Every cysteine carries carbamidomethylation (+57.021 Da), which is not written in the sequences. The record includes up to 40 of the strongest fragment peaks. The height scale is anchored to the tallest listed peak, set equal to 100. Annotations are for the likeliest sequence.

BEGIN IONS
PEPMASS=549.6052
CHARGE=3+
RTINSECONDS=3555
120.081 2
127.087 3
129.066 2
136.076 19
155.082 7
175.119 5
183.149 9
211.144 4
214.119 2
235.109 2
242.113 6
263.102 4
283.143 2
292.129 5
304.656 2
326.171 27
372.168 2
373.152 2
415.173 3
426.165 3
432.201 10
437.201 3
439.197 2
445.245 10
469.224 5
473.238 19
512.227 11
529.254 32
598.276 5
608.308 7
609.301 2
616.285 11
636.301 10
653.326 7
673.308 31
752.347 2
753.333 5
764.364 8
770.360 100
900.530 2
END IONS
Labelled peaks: 120.081 imm(F), 127.087 int. PG-CO, 136.076 imm(Y), 155.082 int. PG, 175.119 y1, 183.149 a2, 211.144 b2, 235.109 int. DF-CO, 242.113 int. PGS, 263.102 int. DF, 292.129 int. YQ, 326.171 b3, 415.173 y3-NH3, 426.165 int. DFY, 432.201 y3, 439.197 int. FYQ, 445.245 a4, 473.238 b4, 512.227 y4-NH3, 529.254 y4, 598.276 y5-H2O, 608.308 a5, 616.285 y5, 636.301 b5, 673.308 y6, 752.347 y7-H2O, 753.333 y7-NH3, 764.364 b6, 770.360 y7
Call: PIDFYQLPGSPPCR (99%)
Chemical formula: C75H111N19O21S
Calculated mass: 1645.7923 Da
Share of listed intensity explained: 92%
Cleavages seen: 11 of 13
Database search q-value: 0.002
From protein: Glutathione S-transferase D1 isoform X1 (409490, A0A7M7GUY7)
Protein positions: 25-38
Taxon: Apis mellifera
Order not shown by the fragments: P1-I2, P12-C13

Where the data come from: This one is from Apis mellifera. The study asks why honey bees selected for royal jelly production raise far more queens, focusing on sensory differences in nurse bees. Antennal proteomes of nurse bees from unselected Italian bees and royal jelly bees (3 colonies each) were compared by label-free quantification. Cleaved with trypsin. What were the spectra measured on? Q Exactive.